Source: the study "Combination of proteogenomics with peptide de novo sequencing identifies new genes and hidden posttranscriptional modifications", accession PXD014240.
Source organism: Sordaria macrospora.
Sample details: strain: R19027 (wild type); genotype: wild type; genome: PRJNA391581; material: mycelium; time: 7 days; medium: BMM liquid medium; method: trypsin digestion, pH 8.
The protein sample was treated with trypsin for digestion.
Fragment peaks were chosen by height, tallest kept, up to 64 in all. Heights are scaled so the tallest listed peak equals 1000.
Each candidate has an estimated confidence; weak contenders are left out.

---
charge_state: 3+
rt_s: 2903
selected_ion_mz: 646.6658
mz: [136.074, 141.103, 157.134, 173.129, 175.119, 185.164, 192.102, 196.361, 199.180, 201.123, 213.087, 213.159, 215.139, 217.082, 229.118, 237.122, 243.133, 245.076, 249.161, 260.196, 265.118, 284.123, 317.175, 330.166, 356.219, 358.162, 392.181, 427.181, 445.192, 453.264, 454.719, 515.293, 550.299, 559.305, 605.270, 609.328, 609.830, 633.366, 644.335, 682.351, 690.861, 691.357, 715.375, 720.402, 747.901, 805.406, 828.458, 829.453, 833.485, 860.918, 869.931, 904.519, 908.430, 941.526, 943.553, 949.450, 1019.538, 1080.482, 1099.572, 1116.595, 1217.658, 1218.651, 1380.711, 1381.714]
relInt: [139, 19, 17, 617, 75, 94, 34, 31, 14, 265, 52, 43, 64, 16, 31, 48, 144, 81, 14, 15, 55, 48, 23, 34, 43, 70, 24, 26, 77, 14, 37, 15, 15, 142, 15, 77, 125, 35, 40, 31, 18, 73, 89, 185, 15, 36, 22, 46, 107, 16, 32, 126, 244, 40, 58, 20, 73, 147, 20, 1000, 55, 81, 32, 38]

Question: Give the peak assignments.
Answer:
mz,ion
175.119,y1
633.366,y5
720.402,y6
833.485,y7
904.519,y8
1019.538,y9
1116.595,y10
1217.658,y11
609.328,y11++
1380.711,y12
690.861,y12++
201.123,b2
330.166,b3
445.192,b4
515.293,y4-NH3
1099.572,y10-NH3
682.351,y12-NH3++
860.918,y15-NH3++
427.181,b4-H2O
173.129,a2
213.087,int(PD)
215.139,int(LE-CO)
217.082,int(ED-CO)
229.118,int(DI)
237.122,int(YT-CO)
243.133,int(LE)
245.076,int(ED)
265.118,int(YT)
284.123,int(PDA)
358.162,int(LED)
392.181,int(DIY)
136.074,immonium Y
1218.651,y11 iso1
1381.714,y12 iso1

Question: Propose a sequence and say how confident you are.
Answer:
#1 SLEDIYTPDALSTQTKR	very strong

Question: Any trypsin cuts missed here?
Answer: 1, after K16.

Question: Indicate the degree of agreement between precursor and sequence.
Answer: Compared with the calculated m/z (646.6653), the error amounts to +0.7 ppm.

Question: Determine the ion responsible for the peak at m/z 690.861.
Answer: The ion y12++ accounts for m/z 690.861: the last 12 residues (YTPDALSTQTKR), charge 2+.

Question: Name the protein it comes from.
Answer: Galactokinase (SMACR_03772, A0A8S8ZGU7), residues 10 to 26.